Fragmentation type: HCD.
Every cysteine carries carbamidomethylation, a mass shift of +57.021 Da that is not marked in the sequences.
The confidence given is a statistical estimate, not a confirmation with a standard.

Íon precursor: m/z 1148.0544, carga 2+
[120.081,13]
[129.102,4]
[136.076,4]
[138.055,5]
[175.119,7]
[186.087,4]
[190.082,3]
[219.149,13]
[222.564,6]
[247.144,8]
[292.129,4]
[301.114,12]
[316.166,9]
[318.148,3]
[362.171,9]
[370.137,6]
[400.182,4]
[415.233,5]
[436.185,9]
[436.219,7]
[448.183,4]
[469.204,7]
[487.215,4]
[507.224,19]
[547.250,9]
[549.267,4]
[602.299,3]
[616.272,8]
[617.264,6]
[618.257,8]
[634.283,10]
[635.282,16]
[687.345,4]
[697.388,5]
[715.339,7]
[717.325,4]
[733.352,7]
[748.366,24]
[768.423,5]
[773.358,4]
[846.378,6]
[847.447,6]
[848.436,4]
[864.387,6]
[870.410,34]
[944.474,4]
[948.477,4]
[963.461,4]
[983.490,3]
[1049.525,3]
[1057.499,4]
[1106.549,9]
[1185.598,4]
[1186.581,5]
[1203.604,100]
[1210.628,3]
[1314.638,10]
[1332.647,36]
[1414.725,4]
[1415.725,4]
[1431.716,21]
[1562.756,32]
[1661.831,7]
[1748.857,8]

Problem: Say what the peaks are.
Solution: 436.185 [y3+] | 507.224 [y4+] | 635.282 [y5+] | 748.366 [y6+] | 948.477 [y8+] | 1049.525 [y9+] | 1106.549 [y10+] | 1203.604 [y11+] | 1332.647 [y12+] | 1431.716 [y13+] | 1562.756 [y14+] | 1661.831 [y15+] | 1748.857 [y16+] | 247.144 [b2+] | 362.171 [b3+] | 547.250 [b5+] | 634.283 [b6+] | 733.352 [b7+] | 864.387 [b8+] | 963.461 [b9+] | 129.102 [y1-H2O+] | 618.257 [y5-NH3+] | 1185.598 [y11-H2O+] | 1186.581 [y11-NH3+] | 1314.638 [y12-H2O+] | 616.272 [b6-H2O+] | 715.339 [b7-H2O+] | 846.378 [b8-H2O+] | 219.149 [a2+] | 186.087 [GQ internal] | 301.114 [DGQ internal] | 318.148 [SVM internal] | 400.182 [VDGQ internal] | 120.081 [Imm-F]

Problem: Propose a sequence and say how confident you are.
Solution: FVDGQSVMVEPGTTVLQACEK [secure]

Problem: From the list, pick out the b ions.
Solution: b2, b3, b5, b6, b7, b8 and b9.

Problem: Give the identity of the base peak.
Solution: At m/z 1203.604: y11+, corresponding to the last 11 residues (PGTTVLQACEK), charge 1+.